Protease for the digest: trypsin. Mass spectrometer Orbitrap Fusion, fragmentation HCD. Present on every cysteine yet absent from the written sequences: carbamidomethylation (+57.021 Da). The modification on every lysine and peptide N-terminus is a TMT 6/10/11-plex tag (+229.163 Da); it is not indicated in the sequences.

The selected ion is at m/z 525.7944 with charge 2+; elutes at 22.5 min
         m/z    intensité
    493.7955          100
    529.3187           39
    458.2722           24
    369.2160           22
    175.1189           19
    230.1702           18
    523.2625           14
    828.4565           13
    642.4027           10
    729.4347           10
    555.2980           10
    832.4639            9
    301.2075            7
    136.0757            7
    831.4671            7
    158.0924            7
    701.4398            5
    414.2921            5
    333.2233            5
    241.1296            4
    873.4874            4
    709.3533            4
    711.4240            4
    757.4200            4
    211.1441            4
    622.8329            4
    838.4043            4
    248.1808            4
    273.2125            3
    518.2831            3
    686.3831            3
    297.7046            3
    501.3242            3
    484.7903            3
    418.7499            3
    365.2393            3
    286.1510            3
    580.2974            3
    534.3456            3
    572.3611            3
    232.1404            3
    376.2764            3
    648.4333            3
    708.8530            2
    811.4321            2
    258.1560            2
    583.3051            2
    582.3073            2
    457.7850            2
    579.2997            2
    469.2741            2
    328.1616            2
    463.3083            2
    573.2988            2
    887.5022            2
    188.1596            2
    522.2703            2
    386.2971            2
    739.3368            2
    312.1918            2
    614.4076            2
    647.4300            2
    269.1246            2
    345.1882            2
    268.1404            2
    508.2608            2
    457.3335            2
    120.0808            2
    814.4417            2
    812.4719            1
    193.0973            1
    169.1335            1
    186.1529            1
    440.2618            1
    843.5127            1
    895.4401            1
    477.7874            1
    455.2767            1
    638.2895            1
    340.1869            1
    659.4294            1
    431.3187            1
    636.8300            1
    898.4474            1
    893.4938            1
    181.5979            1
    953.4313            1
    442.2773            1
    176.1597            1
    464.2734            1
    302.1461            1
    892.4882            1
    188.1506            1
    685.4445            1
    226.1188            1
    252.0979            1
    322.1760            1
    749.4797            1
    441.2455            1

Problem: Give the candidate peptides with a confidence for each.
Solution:
1. ALDLSM[Oxidation]R [95%]

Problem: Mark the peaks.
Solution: prec-CH4SO++ = 493.80 | b3 = 529.32 | y4-CH4SO = 458.27 | y1 = 175.12 | whole tag = 230.17 | b4 = 642.40 | b5 = 729.43 | b1 = 301.21 | y1-NH3 = 158.09 | a5 = 701.44 | b2 = 414.29 | b5-H2O = 711.42 | a1 = 273.21 | y6-CH4SO = 686.38 | a3 = 501.32 | y2-CH4SO = 258.16 | y5-CH4SO = 573.30 | y4 = 522.27 | a2 = 386.30 | a4 = 614.41 | y3-CH4SO = 345.19 | b6-CH4SO = 812.47

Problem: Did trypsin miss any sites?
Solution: The peptide contains none.

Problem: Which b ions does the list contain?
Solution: b1, b2, b3, b4 and b5.